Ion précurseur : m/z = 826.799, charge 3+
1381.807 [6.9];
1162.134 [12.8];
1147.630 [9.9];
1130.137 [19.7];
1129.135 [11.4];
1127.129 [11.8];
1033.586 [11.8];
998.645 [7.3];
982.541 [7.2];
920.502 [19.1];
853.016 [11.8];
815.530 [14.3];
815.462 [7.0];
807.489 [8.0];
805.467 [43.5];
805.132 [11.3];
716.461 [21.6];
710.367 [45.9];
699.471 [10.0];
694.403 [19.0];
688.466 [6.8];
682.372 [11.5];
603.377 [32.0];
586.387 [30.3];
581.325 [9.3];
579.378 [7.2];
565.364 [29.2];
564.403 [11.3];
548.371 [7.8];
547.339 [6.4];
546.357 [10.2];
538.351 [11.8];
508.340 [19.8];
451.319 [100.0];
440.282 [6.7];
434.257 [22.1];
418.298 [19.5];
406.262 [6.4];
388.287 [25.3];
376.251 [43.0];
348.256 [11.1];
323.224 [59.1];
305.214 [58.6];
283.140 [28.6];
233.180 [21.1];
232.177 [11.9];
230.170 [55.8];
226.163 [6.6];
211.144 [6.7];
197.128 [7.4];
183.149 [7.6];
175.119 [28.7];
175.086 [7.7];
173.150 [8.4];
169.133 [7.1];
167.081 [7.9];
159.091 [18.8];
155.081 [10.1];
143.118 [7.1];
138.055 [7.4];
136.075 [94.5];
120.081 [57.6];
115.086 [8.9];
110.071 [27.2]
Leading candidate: [TMTpro]-EFEPLLNWM[Oxidation]K[TMTpro]DK[TMTpro]
Estimated probability: 99%
Mods: a TMTpro tag on the N-terminus, oxidation on M9, a TMTpro tag on K10 and a TMTpro tag on K12 | Calculated monoisotopic mass: 2477.3810 Da | Matched intensity: 34% | Bond coverage: 8 of 11 | From protein: Endoplasmin (HSP90B1, P14625) | Position in protein: 614-625 | Organism: Homo sapiens | Measured neutral mass: 2477.375 Da | Order not fixed by the main ion series: P4-L5, W8-M9, K10-D11
Matched peaks: imm. F (120.081), imm. W (159.091), y1 2+ (226.163), intact tag (305.214), a1 (406.262), b1 (434.257), y1 (451.319), b2 (581.325), a3 (682.372), b3 (710.367), p-CH4SO 3+ (805.467), b5 (920.502), y3 (998.645), b6 (1033.586), b7 (1147.630), y6-CH4SO (1381.807)

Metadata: The sample was taken from Homo sapiens. Protein digestion was performed with trypsin. The spectra come from Orbitrap Exploris 480, and fragmentation was by HCD.